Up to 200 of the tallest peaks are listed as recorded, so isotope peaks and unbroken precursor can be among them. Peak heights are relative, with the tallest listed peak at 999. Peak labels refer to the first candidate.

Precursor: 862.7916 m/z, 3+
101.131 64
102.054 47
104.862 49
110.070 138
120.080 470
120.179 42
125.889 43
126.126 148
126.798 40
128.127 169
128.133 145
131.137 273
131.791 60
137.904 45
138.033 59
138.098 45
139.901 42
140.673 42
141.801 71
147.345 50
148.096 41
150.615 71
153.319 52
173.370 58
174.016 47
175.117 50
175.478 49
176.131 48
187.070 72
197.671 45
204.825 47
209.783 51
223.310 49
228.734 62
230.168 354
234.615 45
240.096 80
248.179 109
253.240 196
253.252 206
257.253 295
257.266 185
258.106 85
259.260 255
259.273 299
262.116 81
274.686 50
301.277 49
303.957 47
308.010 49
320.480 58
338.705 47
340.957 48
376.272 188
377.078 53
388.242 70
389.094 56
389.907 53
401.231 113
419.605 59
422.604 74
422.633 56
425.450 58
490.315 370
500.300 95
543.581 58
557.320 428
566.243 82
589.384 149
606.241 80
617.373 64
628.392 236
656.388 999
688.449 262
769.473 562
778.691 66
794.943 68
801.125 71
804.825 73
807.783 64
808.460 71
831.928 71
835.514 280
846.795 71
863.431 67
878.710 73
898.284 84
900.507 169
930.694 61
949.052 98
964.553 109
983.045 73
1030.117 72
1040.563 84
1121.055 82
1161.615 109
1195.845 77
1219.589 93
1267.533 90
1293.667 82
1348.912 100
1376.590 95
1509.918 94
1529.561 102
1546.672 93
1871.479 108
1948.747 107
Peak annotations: 376.272 = y1; 490.315 = y2; 589.384 = y3; 688.449 = y4; 835.514 = y5; 964.553 = y6; 401.231 = b2; 500.300 = b3; 557.320 = b4; 656.388 = b5; 769.473 = b6; 900.507 = b7; 1161.615 = b9; 628.392 = a5; 102.054 = Imm-E; 120.080 = Imm-F; 230.168 = whole tag; 126.126 = tag reporter; 128.127 = tag reporter; 128.133 = tag reporter; 131.137 = tag reporter
Rank 1: (tmt)-GNVGVIMFNFGEQEFVVNK(tmt)
Match probability: 99%
Competing matches: none found
Formula: C113[13C]8H186N26[15N]2O32S
Calculated monoisotopic mass: 2585.3718 Da
Mass error: -7.3 ppm
Matched intensity: 46%
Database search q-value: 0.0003
Measured neutral mass: 2585.353 Da

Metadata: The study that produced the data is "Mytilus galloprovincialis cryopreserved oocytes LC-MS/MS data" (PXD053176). The analysed material came from Mytilus galloprovincialis. Sample conditions: material: oocytes; multiplexed conditions: seawater control, DMSO 1.5 M, ethylene glycol 1.5 M, each cryoprotectant with flash freezing or monitored slow freezing; fraction: 7. The proteins had been digested by trypsin. Instrument of acquisition: LTQ Orbitrap Elite.